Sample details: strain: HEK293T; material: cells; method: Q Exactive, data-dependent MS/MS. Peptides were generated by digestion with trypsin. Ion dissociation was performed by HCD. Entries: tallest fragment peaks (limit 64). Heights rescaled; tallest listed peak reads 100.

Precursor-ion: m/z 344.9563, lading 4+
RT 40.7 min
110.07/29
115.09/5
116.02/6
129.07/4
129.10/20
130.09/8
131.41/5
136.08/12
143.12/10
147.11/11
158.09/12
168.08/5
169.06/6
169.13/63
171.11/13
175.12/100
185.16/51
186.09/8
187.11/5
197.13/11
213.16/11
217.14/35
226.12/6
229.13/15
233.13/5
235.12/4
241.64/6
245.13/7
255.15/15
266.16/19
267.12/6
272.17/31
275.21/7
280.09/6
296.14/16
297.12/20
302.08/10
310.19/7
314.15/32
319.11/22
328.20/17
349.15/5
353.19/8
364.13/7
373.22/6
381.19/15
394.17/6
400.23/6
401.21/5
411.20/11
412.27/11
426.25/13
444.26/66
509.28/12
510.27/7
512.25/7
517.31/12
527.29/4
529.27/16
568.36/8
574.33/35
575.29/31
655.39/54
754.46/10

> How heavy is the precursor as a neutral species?
Applying (m/z − 1.00728) × 4 yields 1375.796 Da.

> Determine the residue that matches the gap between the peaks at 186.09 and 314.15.
The step is 128.06; glutamine (Q) has residue mass 128.06 and matches it.

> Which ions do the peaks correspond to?
mz,ion
147.11,y1+ +K
275.21,y2+ +K
412.27,y3+ +H
568.36,y5+ +GV
655.39,y6+ +S
328.20,y6++
754.46,y7+ +V
186.09,b2+ +QG
314.15,b3+ +Q
411.20,b4+ +P
129.10,y1-H2O+
130.09,y1-NH3+
168.08,b2-H2O+
169.06,b2-NH3+
296.14,b3-H2O+
297.12,b3-NH3+
394.17,b4-NH3+
158.09,a2+
381.19,int SGVH
110.07,H immonium

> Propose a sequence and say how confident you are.
QGQPVLVSGVHKK (prob. 0.99)

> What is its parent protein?
Lysine-specific demethylase 3B (KDM3B, Q7LBC6), residues 1411 to 1423.